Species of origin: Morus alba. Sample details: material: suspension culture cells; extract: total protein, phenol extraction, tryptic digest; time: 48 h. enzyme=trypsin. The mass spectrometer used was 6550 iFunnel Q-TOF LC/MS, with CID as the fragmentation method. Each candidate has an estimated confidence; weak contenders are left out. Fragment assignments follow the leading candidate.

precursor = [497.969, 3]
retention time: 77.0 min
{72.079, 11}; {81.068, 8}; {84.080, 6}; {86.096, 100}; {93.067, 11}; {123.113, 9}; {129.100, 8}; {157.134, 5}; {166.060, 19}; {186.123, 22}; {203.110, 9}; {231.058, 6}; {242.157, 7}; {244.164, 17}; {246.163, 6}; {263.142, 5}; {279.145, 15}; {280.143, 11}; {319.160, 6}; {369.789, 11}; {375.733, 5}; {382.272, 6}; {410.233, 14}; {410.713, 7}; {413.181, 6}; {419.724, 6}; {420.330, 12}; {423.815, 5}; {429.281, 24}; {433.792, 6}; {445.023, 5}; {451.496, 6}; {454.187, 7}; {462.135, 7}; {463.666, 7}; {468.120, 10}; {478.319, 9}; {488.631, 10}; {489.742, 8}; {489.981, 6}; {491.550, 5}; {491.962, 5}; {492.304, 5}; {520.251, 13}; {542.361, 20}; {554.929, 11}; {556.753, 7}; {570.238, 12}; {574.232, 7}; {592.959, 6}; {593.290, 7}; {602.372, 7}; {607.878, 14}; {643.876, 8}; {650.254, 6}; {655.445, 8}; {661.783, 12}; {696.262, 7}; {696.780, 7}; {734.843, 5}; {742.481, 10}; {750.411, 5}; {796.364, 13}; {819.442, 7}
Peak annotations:
244.164  y2 +PK
429.281  y4 +GK
542.361  y5 +L
655.445  y6 +L
742.481  y7 +S
166.060  b1 +[+27.9949]-H
279.145  b2 +I
750.411  b7
129.100  y1-H2O
520.251  b5-H2O
819.442  b8-H2O
491.962  parent-H2O^3
72.079  imm V
84.080  imm K-NH3
86.096  imm L/I
Candidate: [+27.9949]-HISATVLSLLGKPK
Posterior probability: 85%
Competing matches: nothing close
Modifications: formylation on the N-terminus
Calculated monoisotopic mass: 1490.8821 Da
Share of listed intensity explained: 40%
Bond coverage: 7 of 13
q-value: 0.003
Precursor neutral mass: 1490.885 Da